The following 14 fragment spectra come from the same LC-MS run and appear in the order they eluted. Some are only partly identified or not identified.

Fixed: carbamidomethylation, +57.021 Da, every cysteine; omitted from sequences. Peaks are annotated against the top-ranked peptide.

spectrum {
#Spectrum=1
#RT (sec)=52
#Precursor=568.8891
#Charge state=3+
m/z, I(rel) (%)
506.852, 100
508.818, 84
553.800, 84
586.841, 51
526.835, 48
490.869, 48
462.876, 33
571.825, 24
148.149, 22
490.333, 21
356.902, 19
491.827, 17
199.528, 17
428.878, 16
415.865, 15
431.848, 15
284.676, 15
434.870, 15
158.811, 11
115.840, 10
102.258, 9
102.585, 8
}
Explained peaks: nothing assigned
First choice: unassigned

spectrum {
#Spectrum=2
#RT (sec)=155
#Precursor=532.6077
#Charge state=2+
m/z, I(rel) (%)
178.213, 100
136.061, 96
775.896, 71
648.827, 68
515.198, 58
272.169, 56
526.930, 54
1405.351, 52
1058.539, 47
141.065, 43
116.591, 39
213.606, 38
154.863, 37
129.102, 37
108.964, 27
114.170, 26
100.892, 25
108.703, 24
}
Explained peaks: nothing assigned
First choice: unassigned

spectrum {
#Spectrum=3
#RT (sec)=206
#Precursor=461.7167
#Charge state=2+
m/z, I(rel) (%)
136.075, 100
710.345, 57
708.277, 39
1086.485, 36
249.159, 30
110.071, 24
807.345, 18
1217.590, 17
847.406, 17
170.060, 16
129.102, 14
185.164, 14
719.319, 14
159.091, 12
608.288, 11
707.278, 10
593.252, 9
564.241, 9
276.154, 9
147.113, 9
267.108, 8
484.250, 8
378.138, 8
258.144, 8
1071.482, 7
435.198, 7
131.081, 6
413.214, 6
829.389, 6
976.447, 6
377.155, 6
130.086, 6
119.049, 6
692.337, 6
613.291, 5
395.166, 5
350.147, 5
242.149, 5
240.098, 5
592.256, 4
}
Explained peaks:
* 129.102 = y1-H2O
* 719.319 = y7-NH3
* 159.091 = imm. W
* 608.288 = y6
* 147.113 = y1
* 130.086 = y1-NH3
First choice: WQSEASSK, 0.65

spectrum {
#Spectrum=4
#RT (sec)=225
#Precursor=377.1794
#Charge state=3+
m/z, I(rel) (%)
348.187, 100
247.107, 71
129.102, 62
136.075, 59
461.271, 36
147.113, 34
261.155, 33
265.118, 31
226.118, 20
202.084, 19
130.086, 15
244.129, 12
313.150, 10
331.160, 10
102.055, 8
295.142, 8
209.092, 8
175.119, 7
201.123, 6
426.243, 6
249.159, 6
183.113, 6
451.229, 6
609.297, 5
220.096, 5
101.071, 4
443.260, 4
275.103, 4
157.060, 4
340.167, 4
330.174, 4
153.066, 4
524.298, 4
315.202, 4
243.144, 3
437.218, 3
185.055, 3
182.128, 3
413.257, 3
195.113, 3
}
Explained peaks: nothing assigned
First choice: unassigned

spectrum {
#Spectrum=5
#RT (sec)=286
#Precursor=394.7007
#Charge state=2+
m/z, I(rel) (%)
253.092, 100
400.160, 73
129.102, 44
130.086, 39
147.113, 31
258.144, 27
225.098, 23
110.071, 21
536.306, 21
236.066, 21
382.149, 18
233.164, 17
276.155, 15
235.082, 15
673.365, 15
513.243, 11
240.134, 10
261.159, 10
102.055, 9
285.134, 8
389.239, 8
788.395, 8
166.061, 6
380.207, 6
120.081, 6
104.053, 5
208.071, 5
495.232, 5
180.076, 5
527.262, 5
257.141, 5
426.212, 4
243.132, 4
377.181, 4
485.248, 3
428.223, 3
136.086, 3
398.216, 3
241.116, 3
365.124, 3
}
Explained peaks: nothing assigned
First choice: unknown

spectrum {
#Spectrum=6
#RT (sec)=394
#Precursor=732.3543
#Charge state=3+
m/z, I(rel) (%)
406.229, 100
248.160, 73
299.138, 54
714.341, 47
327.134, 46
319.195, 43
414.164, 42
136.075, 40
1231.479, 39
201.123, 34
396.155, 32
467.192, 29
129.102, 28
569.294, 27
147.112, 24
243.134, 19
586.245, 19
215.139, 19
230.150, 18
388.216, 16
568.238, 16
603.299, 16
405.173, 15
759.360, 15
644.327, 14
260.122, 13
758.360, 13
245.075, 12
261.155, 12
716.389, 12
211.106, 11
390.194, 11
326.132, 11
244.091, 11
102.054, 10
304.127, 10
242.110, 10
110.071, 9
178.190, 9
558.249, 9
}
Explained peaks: nothing assigned
First choice: no peptide assigned

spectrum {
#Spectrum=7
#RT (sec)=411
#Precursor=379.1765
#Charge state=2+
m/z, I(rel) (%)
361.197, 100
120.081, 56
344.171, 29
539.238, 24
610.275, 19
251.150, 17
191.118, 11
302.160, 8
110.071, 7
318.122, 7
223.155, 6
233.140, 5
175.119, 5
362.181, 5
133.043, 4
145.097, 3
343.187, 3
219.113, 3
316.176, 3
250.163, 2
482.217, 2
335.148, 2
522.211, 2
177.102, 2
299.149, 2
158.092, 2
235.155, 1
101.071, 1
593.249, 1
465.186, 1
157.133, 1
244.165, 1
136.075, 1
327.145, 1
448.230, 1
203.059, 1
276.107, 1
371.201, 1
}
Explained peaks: nothing assigned
First choice: no confident match

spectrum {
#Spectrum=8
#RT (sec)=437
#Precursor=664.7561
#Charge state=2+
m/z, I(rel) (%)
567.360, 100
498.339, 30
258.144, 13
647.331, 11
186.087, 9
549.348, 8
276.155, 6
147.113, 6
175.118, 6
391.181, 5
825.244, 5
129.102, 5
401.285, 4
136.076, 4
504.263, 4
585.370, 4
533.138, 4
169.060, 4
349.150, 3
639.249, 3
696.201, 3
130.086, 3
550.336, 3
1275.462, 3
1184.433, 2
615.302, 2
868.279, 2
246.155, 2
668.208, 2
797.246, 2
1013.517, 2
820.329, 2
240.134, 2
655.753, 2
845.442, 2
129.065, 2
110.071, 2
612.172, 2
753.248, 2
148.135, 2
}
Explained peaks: nothing assigned
First choice: none found

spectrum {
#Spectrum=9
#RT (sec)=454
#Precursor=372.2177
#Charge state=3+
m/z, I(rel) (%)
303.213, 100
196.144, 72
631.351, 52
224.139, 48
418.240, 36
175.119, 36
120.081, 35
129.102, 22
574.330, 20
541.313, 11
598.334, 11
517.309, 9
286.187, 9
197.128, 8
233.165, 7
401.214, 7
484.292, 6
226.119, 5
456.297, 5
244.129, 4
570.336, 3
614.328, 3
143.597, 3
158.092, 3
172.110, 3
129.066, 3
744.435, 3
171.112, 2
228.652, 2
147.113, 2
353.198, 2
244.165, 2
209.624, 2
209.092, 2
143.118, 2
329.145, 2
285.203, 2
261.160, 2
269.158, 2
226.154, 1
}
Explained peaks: nothing assigned
First choice: unidentified

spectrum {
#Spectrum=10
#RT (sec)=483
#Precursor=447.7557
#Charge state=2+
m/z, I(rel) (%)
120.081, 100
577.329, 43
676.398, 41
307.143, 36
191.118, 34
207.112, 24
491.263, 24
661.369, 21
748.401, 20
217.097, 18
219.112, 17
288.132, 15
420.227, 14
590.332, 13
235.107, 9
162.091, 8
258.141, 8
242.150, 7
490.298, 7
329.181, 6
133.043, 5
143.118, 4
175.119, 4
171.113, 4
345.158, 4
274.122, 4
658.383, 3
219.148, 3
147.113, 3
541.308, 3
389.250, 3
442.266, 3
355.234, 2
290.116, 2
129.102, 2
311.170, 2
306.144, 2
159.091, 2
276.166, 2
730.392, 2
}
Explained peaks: nothing assigned
First choice: none found

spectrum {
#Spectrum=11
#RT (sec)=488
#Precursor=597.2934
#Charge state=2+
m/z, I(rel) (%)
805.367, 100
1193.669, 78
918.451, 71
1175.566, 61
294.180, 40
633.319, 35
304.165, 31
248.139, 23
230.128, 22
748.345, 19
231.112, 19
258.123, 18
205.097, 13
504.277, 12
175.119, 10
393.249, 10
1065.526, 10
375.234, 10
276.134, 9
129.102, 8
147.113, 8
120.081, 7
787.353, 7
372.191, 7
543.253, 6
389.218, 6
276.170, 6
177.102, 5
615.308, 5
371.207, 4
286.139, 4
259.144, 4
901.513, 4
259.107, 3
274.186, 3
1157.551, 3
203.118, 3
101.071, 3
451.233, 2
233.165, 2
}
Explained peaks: nothing assigned
First choice: no reliable match

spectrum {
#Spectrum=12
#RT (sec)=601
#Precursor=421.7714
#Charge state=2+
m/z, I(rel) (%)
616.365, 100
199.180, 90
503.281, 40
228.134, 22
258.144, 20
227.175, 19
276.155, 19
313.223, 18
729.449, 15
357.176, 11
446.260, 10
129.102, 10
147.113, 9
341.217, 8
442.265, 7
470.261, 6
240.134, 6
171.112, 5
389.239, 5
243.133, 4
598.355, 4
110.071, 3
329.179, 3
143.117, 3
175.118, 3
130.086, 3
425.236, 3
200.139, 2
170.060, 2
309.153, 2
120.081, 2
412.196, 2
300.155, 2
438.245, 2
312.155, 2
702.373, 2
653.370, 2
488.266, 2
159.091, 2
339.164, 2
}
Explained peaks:
* 616.365 = y6
* 199.180 = a2
* 503.281 = y5
* 228.134 = internal LGG
* 258.144 = y2-H2O
* 227.175 = b2
* 276.155 = y2
* 729.449 = y7
* 357.176 = internal GGLE
* 446.260 = y4
* 129.102 = y1-H2O
* 147.113 = y1
* 341.217 = internal ILGG
* 171.112 = internal LG
* 389.239 = y3
* 243.133 = internal LE
* 598.355 = y6-H2O
* 143.117 = internal LG-CO
* 130.086 = y1-NH3
* 300.155 = internal GLE
First choice: LILGGLEK, 0.99

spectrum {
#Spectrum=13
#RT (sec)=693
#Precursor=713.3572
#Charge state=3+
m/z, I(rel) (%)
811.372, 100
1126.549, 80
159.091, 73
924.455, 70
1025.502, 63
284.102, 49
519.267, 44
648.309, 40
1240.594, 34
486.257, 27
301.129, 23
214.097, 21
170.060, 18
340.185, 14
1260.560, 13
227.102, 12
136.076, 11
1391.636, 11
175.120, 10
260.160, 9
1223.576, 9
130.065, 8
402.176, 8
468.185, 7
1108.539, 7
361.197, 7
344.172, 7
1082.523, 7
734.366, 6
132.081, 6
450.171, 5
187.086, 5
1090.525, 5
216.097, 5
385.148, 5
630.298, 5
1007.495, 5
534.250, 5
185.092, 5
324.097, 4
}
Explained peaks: nothing assigned
First choice: not identified

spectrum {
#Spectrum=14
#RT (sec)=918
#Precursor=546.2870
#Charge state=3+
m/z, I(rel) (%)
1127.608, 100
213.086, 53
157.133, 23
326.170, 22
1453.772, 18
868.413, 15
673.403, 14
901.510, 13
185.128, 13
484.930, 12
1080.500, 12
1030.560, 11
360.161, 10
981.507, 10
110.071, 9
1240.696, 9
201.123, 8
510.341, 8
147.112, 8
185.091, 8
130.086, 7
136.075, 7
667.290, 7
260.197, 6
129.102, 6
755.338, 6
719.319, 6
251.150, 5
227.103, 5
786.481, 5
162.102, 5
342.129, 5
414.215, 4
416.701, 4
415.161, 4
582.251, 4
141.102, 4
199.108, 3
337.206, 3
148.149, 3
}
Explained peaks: nothing assigned
First choice: unidentified

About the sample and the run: Enzyme used for proteolysis: trypsin. Data acquired on Orbitrap Fusion Lumos.